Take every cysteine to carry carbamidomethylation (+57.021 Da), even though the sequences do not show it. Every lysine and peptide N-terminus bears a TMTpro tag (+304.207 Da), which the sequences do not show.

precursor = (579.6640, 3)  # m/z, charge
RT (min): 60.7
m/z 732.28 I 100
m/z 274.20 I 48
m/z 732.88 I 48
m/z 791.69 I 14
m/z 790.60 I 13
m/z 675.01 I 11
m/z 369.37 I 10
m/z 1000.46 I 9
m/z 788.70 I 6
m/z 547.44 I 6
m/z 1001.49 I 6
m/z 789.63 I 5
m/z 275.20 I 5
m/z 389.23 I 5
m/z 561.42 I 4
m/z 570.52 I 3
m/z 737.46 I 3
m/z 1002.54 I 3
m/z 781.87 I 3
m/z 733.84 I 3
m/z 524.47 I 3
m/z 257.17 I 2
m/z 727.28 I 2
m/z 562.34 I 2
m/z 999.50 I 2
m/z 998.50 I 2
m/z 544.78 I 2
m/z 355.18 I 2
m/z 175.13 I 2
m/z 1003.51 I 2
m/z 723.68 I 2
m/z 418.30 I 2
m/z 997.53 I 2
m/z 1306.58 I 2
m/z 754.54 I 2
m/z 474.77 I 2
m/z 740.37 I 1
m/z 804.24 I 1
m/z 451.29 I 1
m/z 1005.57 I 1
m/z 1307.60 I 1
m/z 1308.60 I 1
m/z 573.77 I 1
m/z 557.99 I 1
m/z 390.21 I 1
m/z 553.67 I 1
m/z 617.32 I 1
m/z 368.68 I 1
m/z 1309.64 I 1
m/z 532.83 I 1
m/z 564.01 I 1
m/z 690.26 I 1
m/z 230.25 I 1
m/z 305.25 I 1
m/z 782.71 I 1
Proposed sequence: KPNVDADDVR, 0.99
Modified residues: only the fixed ones | Calculated monoisotopic mass: 1735.9714 Da | Intensity explained: 56% | Bonds covered: 5 of 9 | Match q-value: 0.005 | Organism: Homo sapiens | Precursor neutral mass: 1735.970 Da
Assigned peaks:
m/z 732.28 I 100 annotation b8++
m/z 274.20 I 48 annotation y2
m/z 732.88 I 48 annotation ?
m/z 791.69 I 14 annotation ?
m/z 790.60 I 13 annotation ?
m/z 675.01 I 11 annotation b7++
m/z 369.37 I 10 annotation b1++
m/z 1000.46 I 9 annotation y9
m/z 788.70 I 6 annotation ?
m/z 547.44 I 6 annotation ?
m/z 1001.49 I 6 annotation y9 iso1
m/z 789.63 I 5 annotation ?
m/z 275.20 I 5 annotation ?
m/z 389.23 I 5 annotation y3
m/z 561.42 I 4 annotation ?
m/z 570.52 I 3 annotation ?
m/z 737.46 I 3 annotation b1
m/z 1002.54 I 3 annotation ?
m/z 781.87 I 3 annotation b9++
m/z 733.84 I 3 annotation ?
m/z 524.47 I 3 annotation b4++
m/z 257.17 I 2 annotation y2-NH3
m/z 727.28 I 2 annotation ?
m/z 562.34 I 2 annotation ?
m/z 999.50 I 2 annotation ?
m/z 998.50 I 2 annotation ?
m/z 544.78 I 2 annotation ?
m/z 355.18 I 2 annotation ?
m/z 175.13 I 2 annotation ?
m/z 1003.51 I 2 annotation ?
m/z 723.68 I 2 annotation ?
m/z 418.30 I 2 annotation ?
m/z 997.53 I 2 annotation ?
m/z 1306.58 I 2 annotation ?
m/z 754.54 I 2 annotation ?
m/z 474.77 I 2 annotation ?
m/z 740.37 I 1 annotation ?
m/z 804.24 I 1 annotation ?
m/z 451.29 I 1 annotation ?
m/z 1005.57 I 1 annotation ?
m/z 1307.60 I 1 annotation ?
m/z 1308.60 I 1 annotation ?
m/z 573.77 I 1 annotation ?
m/z 557.99 I 1 annotation ?
m/z 390.21 I 1 annotation y3 iso1
m/z 553.67 I 1 annotation ?
m/z 617.32 I 1 annotation ?
m/z 368.68 I 1 annotation ?
m/z 1309.64 I 1 annotation ?
m/z 532.83 I 1 annotation ?
m/z 564.01 I 1 annotation ?
m/z 690.26 I 1 annotation ?
m/z 230.25 I 1 annotation ?
m/z 305.25 I 1 annotation ?
m/z 782.71 I 1 annotation ?

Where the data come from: The sample comes from Homo sapiens. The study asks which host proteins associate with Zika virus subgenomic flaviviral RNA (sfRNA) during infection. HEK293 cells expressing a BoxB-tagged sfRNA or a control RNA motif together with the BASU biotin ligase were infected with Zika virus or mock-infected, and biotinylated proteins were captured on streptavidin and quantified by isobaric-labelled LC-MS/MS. Experimental condition: strain: HEK293; material: streptavidin pulldown of cell lysate; extract: biotinylated proteins (BASU proximity labelling, streptavidin enrichment); mixed conditions: ZIKV sfRNA-BoxB or control RNA motif, Zika virus or mock infection. Digested with trypsin. Instrument: Q Exactive HF; fragmentation: CID. Fragments were measured at unit resolution, so match them within 0.5 m/z.